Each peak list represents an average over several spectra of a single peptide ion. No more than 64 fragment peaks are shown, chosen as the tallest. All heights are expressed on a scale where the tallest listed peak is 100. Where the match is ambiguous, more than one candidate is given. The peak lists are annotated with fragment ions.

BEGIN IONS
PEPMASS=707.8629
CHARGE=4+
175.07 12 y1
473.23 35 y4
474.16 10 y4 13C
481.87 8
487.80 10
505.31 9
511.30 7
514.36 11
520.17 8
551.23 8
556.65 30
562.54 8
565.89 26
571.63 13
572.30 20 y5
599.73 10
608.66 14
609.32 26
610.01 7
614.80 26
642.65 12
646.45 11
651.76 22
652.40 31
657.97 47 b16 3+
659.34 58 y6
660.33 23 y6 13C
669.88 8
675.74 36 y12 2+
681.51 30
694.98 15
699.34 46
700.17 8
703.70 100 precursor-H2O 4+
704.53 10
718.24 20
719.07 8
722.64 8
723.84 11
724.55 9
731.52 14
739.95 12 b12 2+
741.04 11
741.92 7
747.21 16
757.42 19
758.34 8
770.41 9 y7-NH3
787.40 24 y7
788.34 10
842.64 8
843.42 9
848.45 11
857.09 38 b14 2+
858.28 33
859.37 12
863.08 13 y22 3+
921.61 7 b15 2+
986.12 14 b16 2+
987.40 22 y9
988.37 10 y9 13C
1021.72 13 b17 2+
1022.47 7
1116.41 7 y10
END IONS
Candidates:
* QNHTYRPNRPLTPHEEAQSVGQLR: probable, 90%
Mods: none
Elemental formula: C120H190N42O38
Calculated monoisotopic mass: 2827.4226 Da
Matched intensity: 44%
Cleavages seen: 10 of 23

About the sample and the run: Source species: Zea mays. The experiment used HCD for fragmentation. Expect fragment mass errors of up to 0.5 m/z.